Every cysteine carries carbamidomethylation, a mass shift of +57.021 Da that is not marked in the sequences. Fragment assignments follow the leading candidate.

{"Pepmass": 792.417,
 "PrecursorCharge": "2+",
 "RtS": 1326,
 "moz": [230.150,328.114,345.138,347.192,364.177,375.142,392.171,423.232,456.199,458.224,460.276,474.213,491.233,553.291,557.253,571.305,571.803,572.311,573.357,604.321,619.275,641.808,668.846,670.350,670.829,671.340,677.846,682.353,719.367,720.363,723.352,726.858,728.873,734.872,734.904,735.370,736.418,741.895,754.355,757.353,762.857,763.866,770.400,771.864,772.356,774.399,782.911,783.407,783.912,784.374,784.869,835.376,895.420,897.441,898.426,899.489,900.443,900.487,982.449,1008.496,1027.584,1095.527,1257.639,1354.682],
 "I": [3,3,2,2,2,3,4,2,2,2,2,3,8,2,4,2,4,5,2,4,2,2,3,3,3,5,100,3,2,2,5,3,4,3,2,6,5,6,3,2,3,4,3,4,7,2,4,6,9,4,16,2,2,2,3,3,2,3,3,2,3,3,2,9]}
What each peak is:
677.85  y11^2
1354.68  y11
783.91  p-NH3^2
783.41  p-H2O^2
741.90  y12^2
736.42  y6
557.25  b5
571.80  y9^2
900.49  y7 M+1
668.85  y11-H2O^2
1027.58  y8
899.49  y7
230.15  b2
328.11  int. PDD
347.19  y3
1257.64  y10
460.28  y4
619.28  int. PDDKY
719.37  b12^2
573.36  y5
Putative peptide: TKPDDKYYLLAEK, 99%
Formula: C73H114N16O23
Theoretical neutral mass: 1582.8243 Da
Share of listed intensity explained: 53%
Backbone bonds with an ion: 11 of 12
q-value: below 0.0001
Order taken from the database: A11-E12

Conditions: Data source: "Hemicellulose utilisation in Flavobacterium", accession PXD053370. Biological source: Flavobacterium sp. F52. Whole-cell proteomics of Flavobacterium strains grown on xyloglucan versus glucose as sole carbon source to identify the machinery for xyloglucan utilisation. Triplicate cultures were compared by label-free quantification, revealing an induced polysaccharide utilisation locus (XyGUL). Experimental condition: strain: DSM2064 (UW101); material: whole cells; medium: minimal A medium with glucose. The protease here was trypsin. The instrument used was Orbitrap Fusion.